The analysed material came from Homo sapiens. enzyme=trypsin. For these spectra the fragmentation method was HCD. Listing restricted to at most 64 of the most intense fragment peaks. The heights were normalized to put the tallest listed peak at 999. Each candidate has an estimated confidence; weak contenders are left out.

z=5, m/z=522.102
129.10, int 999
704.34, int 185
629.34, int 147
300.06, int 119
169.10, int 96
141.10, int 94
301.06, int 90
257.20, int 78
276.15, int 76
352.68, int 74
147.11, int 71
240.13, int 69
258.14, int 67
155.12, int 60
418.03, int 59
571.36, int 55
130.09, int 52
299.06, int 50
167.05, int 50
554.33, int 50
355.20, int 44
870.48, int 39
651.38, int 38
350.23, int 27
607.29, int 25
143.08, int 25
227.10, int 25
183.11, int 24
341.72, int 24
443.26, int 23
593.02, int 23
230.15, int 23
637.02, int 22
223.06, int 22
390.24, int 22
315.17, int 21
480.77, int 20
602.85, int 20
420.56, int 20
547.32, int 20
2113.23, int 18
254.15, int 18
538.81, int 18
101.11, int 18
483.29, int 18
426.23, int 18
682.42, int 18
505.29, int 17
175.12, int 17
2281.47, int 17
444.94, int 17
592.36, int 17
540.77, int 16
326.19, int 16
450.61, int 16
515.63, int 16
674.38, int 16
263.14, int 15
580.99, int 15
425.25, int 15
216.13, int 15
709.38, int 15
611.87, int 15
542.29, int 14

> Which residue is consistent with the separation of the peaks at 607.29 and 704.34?
The gap amounts to 97.05; the matching residue is proline (P) at residue mass 97.05.

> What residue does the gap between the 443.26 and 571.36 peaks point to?
Delta = 128.10; match: lysine (K) (residue mass 128.09).

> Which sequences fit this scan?
1. KAAATKKPAPEKKPAEKKPTTEEK, 0.99

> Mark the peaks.
101.11 -> a1; 129.10 -> y1-H2O; 130.09 -> y1-NH3; 147.11 -> y1; 183.11 -> b2-NH3; 254.15 -> b3-NH3; 258.14 -> y2-H2O; 276.15 -> y2; 315.17 -> int AAAT; 341.72 -> b7-NH3^2; 350.23 -> b7^2; 352.68 -> y6^2; 355.20 -> int PEK; 390.24 -> b8-NH3^2; 425.25 -> b5-H2O; 426.23 -> b5-NH3; 443.26 -> b5; 450.61 -> b13^3; 480.77 -> y8^2; 483.29 -> int PEKK; 505.29 -> y13^3; 538.81 -> b11-NH3^2; 547.32 -> b11^2; 554.33 -> b6-NH3; 571.36 -> b6; 592.36 -> b17^3; 602.85 -> b12-NH3^2; 607.29 -> y5; 629.34 -> y11^2; 651.38 -> int PAPEKK; 682.42 -> b7-NH3; 704.34 -> y6; 870.48 -> y15^2

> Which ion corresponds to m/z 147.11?
You are looking at y1 at m/z 147.11, which corresponds to the last residue (K), charge 1+.

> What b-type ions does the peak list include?
b5, b6, b7, b11, b13 and b17.